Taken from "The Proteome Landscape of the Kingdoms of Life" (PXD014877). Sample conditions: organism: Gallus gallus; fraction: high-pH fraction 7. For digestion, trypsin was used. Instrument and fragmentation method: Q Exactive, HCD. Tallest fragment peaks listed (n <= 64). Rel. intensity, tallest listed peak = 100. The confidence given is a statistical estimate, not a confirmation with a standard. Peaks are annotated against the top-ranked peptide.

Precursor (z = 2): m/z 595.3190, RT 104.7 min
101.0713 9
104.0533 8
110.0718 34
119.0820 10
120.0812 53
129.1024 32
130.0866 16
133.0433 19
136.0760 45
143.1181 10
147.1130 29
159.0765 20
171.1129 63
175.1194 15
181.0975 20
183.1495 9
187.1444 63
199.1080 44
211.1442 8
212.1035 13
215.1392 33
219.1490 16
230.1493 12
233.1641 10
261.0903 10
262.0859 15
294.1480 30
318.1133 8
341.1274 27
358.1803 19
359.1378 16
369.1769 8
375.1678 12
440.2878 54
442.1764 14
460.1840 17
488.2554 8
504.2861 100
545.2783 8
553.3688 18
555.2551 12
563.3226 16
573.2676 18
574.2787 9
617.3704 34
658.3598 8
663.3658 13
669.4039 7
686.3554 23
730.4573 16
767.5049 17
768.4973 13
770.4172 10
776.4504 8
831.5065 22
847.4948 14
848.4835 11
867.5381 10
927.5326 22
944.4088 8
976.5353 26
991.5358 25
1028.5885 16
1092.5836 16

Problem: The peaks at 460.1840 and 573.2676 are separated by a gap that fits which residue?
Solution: The residue mass of leucine or isoleucine (L/I) is 113.0841, which matches the gap of 113.0836.

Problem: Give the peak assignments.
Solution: 147.1130 is y(1) +K, 294.1480 is y(2) +M[Oxidation], 504.2861 is y(4) +PL, 617.3704 is y(5) +L, 730.4573 is y(6) +I, 831.5065 is y(7) +T, 991.5358 is y(8) +C[Carbamidomethyl], 1092.5836 is y(9) +T, 199.1080 is b(2) +PT, 359.1378 is b(3) +C[Carbamidomethyl], 460.1840 is b(4) +T, 573.2676 is b(5) +I, 686.3554 is b(6) +L, 129.1024 is y(1)-H2O, 130.0866 is y(1)-NH3, 230.1493 is y(2)-CH4SO, 440.2878 is y(4)-CH4SO, 553.3688 is y(5)-CH4SO, 767.5049 is y(7)-CH4SO, 927.5326 is y(8)-CH4SO, 1028.5885 is y(9)-CH4SO, 181.0975 is b(2)-H2O, 341.1274 is b(3)-H2O, 442.1764 is b(4)-H2O, 555.2551 is b(5)-H2O, 171.1129 is a(2), 545.2783 is a(5), 658.3598 is a(6), 563.3226 is precursor-CH4SO^2+, 183.1495 is internal LP-CO, 187.1444 is internal TI-CO, 211.1442 is internal LP, 215.1392 is internal TI, 262.0859 is internal TC[Carbamidomethyl], 358.1803 is internal PLM[Oxidation], 375.1678 is internal C[Carbamidomethyl]TI, 488.2554 is internal C[Carbamidomethyl]TIL, 104.0533 is imm. M, 133.0433 is imm. C(cam)

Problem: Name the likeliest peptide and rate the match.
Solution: PTC[Carbamidomethyl]TILPLM[Oxidation]K
Confidence in the match: high, 99%